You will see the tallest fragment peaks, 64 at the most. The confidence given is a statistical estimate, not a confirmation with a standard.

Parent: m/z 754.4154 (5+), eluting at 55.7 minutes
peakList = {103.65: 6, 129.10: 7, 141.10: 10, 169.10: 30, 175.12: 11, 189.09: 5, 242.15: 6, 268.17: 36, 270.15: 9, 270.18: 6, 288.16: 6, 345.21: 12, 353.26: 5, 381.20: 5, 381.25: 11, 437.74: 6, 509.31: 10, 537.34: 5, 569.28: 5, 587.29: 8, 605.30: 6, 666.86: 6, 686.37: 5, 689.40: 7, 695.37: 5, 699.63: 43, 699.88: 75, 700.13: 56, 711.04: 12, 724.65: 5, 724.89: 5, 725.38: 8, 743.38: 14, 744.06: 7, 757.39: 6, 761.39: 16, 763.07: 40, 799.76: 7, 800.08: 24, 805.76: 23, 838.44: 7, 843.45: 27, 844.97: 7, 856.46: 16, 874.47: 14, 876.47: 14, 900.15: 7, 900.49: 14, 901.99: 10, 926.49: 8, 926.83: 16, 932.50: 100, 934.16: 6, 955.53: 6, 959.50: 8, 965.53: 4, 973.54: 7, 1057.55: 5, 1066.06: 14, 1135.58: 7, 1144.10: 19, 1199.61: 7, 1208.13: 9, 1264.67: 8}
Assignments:
* 175.12 = y1
* 689.40 = y5
* 345.21 = y5²⁺
* 666.86 = y11²⁺
* 901.99 = y15²⁺
* 959.50 = y16²⁺
* 1066.06 = y18²⁺
* 711.04 = y18³⁺
* 744.06 = y19³⁺
* 1144.10 = y20²⁺
* 763.07 = y20³⁺
* 1208.13 = y21²⁺
* 805.76 = y21³⁺
* 1264.67 = y22²⁺
* 843.45 = y22³⁺
* 876.47 = y23³⁺
* 900.15 = y24³⁺
* 932.50 = y25³⁺
* 965.53 = y26³⁺
* 189.09 = b2
* 288.16 = b3
* 605.30 = b6
* 761.39 = b8
* 874.47 = b9
* 973.54 = b10
* 1057.55 = y18-NH3²⁺
* 1135.58 = y20-NH3²⁺
* 1199.61 = y21-NH3²⁺
* 270.15 = b3-H2O
* 587.29 = b6-H2O
* 686.37 = b7-H2O
* 743.38 = b8-H2O
* 856.46 = b9-H2O
* 955.53 = b10-H2O
* 141.10 = int PA-CO
* 169.10 = int PA
* 242.15 = int LQ
* 268.17 = int VPA
* 270.18 = int VGL
* 381.25 = int LVPA
* 509.31 = int PAVLQ
* 900.49 = y24³⁺ iso1
Rank 1: TSVMSVVGLVPAVLQGVNVDDLLEGARLMDEKTRR (90%)
Modified residues: none
Calculated mass: 3767.0074 Da
Precursor mass error: +8.8 ppm
Share of listed intensity explained: 65%
Backbone bonds with an ion: 18 of 34
Source protein: Glucose-6-phosphate isomerase (pgi, B2UNS2)
Taxon: Akkermansia muciniphila
Residues whose order the peaks leave open: T1-S2, M4-V6, V7-G8, N18-V19, D21-E24, G25-D30, E31-R34

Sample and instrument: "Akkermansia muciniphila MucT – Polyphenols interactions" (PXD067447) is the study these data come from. The sample originates from Akkermansia muciniphila ATCC BAA-835. The sample: strain: MucT (ATCC BAA-835); material: cells; medium: basal medium; treatment: vehicle control; time: 21 h. The proteins underwent trypsin digestion. Mass spectrometer: Orbitrap Exploris 480. Fragmentation method: HCD.